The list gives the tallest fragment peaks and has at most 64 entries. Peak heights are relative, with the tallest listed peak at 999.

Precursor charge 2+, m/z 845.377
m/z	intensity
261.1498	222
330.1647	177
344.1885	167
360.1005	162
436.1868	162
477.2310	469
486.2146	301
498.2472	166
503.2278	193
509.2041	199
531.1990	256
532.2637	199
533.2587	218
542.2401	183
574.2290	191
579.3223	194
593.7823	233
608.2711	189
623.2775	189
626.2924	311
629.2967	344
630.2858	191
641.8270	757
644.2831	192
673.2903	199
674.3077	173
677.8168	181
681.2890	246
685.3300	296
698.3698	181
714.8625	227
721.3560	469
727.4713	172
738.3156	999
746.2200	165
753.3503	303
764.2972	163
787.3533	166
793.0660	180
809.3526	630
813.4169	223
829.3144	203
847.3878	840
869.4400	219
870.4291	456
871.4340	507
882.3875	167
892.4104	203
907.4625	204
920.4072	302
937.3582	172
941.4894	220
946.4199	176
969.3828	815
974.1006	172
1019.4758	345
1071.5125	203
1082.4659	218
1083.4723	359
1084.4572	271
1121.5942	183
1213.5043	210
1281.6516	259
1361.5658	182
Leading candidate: VTEFMLC(cam)AGSWM(ox)GGK, fairly confident, 90%
Modifications: carbamidomethylation on C7 and oxidation on M12 | Bonds covered: 8 of 14 | Measured neutral mass: 1688.739 Da | Residues the ladder does not order: V1-E3, S10-M12, G13-K15
Annotated peaks: y3+ = 261.1498 | b3+ = 330.1647 | y4-CH4SO+ = 344.1885 | b4+ = 477.2310 | TEFM internal = 509.2041 | b5+ = 608.2711 | y6+ = 681.2890 | b6+ = 721.3560 | y7+ = 738.3156 | y8+ = 809.3526 | y9+ = 969.3828 | y10+ = 1082.4659 | y11+ = 1213.5043
Likely interfering peptide: EMFPIEAGAINPENR (2+), giving y5+ = 629.2967 | y7+ = 813.4169 | y8+ = 870.4291 | b9+ = 946.4199

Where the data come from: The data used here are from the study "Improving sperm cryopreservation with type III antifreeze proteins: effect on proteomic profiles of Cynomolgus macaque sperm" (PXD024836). Experimental condition: organism: Macaca fascicularis; material: sperm. Cleaved with trypsin. MS instrument: timsTOF Pro.